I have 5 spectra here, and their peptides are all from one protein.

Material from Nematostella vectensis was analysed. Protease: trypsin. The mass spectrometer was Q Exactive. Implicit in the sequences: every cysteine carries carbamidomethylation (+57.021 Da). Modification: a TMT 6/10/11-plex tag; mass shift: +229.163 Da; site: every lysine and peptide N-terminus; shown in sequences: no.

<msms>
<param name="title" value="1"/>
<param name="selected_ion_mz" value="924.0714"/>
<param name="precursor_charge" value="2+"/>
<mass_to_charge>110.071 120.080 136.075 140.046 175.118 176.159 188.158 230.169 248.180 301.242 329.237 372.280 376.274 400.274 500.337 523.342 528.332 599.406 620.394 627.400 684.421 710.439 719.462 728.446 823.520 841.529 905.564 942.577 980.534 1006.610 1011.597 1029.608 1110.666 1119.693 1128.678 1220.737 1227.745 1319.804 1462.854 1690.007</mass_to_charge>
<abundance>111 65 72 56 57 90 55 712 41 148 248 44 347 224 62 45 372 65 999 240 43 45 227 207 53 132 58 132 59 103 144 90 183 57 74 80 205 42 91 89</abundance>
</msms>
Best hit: VAQVTLTSVVPFK
Reliability: near certain
Fragment matches: 120.080 is F immonium | 230.169 is cleaved tag | 301.242 is a1 | 329.237 is b1 | 372.280 is a2 | 376.274 is y1 | 400.274 is b2 | 500.337 is a3 | 523.342 is y2 | 528.332 is b3 | 599.406 is a4 | 620.394 is y3 | 627.400 is b4 | 710.439 is b5-H2O | 719.462 is y4 | 728.446 is b5 | 823.520 is b6-H2O | 841.529 is b6 | 905.564 is y6 | 942.577 is b7 | 1006.610 is y7 | 1011.597 is b8-H2O | 1029.608 is b8 | 1110.666 is b9-H2O | 1119.693 is y8 | 1128.678 is b9 | 1220.737 is y9 | 1227.745 is b10 | 1319.804 is y10

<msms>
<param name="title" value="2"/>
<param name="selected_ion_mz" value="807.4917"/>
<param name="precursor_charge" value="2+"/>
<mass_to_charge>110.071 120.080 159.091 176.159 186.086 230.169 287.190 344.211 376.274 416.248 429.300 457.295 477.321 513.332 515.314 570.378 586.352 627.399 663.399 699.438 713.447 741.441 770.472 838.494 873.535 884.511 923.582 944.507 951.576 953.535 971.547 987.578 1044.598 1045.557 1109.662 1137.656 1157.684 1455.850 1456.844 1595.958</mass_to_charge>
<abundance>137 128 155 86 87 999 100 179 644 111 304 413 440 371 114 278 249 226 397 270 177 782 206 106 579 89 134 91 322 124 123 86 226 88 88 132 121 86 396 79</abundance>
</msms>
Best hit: GGILGNPLWTK
Reliability: near certain
Fragment matches: 159.091 is W immonium | 230.169 is cleaved tag | 287.190 is b1 | 344.211 is b2 | 376.274 is y1 | 429.300 is a3 | 457.295 is b3 | 477.321 is y2 | 570.378 is b4 | 627.399 is b5 | 663.399 is y3 | 713.447 is a6 | 741.441 is b6 | 838.494 is b7 | 873.535 is y5 | 923.582 is a8 | 951.576 is b8 | 987.578 is y6 | 1044.598 is y7 | 1109.662 is a9 | 1137.656 is b9 | 1157.684 is y8

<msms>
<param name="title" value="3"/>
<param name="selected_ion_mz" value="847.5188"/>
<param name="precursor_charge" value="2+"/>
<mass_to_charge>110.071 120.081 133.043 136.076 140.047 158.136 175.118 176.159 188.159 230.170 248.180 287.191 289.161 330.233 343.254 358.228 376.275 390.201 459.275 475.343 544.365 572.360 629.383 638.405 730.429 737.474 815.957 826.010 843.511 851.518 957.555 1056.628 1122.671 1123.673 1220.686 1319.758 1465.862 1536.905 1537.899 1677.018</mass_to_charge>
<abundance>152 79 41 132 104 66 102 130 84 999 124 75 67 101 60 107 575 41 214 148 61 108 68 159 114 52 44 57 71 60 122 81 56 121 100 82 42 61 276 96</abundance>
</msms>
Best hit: GATIGTLNVYVK
Reliability: near certain
Fragment matches: 136.076 is Y immonium | 230.170 is cleaved tag | 287.191 is b1 | 330.233 is a2 | 358.228 is b2 | 376.275 is y1 | 459.275 is b3 | 475.343 is y2 | 544.365 is a4 | 572.360 is b4 | 629.383 is b5 | 638.405 is y3 | 730.429 is b6 | 737.474 is y4 | 843.511 is b7 | 851.518 is y5 | 957.555 is b8 | 1056.628 is b9 | 1122.671 is y8

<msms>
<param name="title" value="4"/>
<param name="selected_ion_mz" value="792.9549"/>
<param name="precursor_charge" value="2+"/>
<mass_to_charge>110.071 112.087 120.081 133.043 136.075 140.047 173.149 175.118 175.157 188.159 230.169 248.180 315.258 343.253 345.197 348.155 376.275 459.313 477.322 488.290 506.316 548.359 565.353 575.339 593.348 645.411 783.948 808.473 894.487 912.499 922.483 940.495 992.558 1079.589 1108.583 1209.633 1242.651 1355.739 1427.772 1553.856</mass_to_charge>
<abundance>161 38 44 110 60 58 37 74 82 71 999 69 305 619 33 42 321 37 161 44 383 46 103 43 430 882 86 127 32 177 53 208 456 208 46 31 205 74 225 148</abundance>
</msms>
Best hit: LYSPSYPATK
Reliability: near certain
Fragment matches: 136.075 is Y immonium | 230.169 is cleaved tag | 315.258 is a1 | 343.253 is b1 | 348.155 is internal-YSP | 376.275 is y1 | 459.313 is y2-H2O | 477.322 is y2 | 506.316 is b2 | 548.359 is y3 | 565.353 is a3 | 575.339 is b3-H2O | 593.348 is b3 | 645.411 is y4 | 783.948 is prec-H2O 2+ | 808.473 is y5 | 912.499 is a6 | 922.483 is b6-H2O | 940.495 is b6 | 992.558 is y7 | 1079.589 is y8 | 1108.583 is b8 | 1209.633 is b9 | 1242.651 is y9

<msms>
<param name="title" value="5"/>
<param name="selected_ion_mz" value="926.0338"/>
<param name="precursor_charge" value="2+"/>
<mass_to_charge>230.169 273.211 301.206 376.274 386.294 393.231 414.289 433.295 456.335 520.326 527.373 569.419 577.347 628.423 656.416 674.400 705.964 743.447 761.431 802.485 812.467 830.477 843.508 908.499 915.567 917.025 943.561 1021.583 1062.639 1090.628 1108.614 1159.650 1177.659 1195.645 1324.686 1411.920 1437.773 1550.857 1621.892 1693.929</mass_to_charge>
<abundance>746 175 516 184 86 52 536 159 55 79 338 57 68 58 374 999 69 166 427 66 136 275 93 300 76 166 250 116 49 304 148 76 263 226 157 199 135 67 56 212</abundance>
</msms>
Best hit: ALLESSLFSPGSGK
Reliability: near certain
Fragment matches: 230.169 is cleaved tag | 273.211 is a1 | 301.206 is b1 | 376.274 is y1 | 386.294 is a2 | 414.289 is b2 | 433.295 is y2 | 520.326 is y3 | 527.373 is b3 | 577.347 is y4 | 628.423 is a4 | 656.416 is b4 | 674.400 is y5 | 743.447 is b5 | 761.431 is y6 | 802.485 is a6 | 812.467 is b6-H2O | 830.477 is b6 | 908.499 is y7 | 915.567 is a7 | 917.025 is prec-H2O 2+ | 943.561 is b7 | 1021.583 is y8 | 1062.639 is a8 | 1090.628 is b8 | 1108.614 is y9 | 1159.650 is b9-H2O | 1177.659 is b9 | 1195.645 is y10 | 1324.686 is y11 | 1437.773 is y12 | 1550.857 is y13

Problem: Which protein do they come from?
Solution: Uncharacterized protein (NEMVEDRAFT_v1g198667, A7RL30).